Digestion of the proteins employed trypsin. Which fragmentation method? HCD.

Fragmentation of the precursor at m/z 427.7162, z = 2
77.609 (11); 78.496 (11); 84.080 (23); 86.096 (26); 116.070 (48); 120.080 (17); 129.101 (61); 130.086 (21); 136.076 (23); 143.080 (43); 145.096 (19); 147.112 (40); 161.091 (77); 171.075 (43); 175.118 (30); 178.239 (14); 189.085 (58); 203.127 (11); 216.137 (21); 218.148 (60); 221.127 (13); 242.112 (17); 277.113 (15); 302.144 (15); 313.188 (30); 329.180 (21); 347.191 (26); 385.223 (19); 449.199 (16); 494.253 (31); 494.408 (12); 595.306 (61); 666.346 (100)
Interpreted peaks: 147.112 -> y1, 218.148 -> y2, 347.191 -> y3, 494.253 -> y4, 595.306 -> y5, 666.346 -> y6, 189.085 -> b2, 129.101 -> y1-H2O, 130.086 -> y1-NH3, 329.180 -> y3-H2O, 171.075 -> b2-H2O, 242.112 -> b3-H2O, 161.091 -> a2, 449.199 -> internal ATFE, 84.080 -> immonium K-NH3, 120.080 -> immonium F
Peptide call: STATFEAK, very high
Elemental formula: C37H59N9O14
Calculated monoisotopic mass: 853.4181 Da
Precursor mass error: -0.4 ppm
Explained intensity: 65%
Bond coverage: 6 of 7
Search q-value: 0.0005
Residues the ladder does not order: S1-T2